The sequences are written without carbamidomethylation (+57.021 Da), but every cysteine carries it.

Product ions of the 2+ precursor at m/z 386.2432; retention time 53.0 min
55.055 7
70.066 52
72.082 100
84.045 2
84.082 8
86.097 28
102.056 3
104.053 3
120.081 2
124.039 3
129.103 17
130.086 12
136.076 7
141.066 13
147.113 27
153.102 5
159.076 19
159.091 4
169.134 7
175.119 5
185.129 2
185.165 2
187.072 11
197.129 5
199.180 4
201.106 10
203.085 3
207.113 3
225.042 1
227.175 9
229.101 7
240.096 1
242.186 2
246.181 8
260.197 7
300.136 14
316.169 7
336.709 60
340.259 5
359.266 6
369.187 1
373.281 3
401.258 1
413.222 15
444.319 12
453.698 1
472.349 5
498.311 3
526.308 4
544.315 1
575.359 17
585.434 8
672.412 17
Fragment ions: 147.113 [y1 +K]; 260.197 [y2 +L]; 373.281 [y3 +L]; 444.319 [y4 +A]; 575.359 [y5 +M]; 672.412 [y6 +P]; 336.709 [y6²⁺]; 197.129 [b2 +VP]; 129.103 [y1-H2O]; 130.086 [y1-NH3]; 242.186 [y2-H2O]; 169.134 [a2]; 185.129 [int. AL]; 199.180 [int. LL-CO]; 201.106 [int. PM-CO]; 203.085 [int. MA]; 227.175 [int. LL]; 229.101 [int. PM]; 300.136 [int. PMA]; 316.169 [int. MAL]; 413.222 [int. PMAL]; 526.308 [int. PMALL]; 70.066 [P immonium]; 72.082 [V immonium]; 84.082 [K-NH3 immonium]; 86.097 [L/I immonium]; 104.053 [M immonium]
Match: VPMALLK
Confidence in the match: confident
Modified residues: none
Chemical formula: C36H66N8O8S
Calculated monoisotopic mass: 770.4724 Da
Intensity explained: 78%
Backbone bonds with an ion: 6 of 6
Species: Paracoccus denitrificans
Observed mass: 770.472 Da

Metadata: The analysed material came from Paracoccus denitrificans PD1222. Recorded for this sample: strain: PD1222; material: cells; time: mid-exponential phase; extract: SDS lysate, tryptic peptides (SP3). The digest was prepared with trypsin. The experiment used Q Exactive as its mass spectrometer.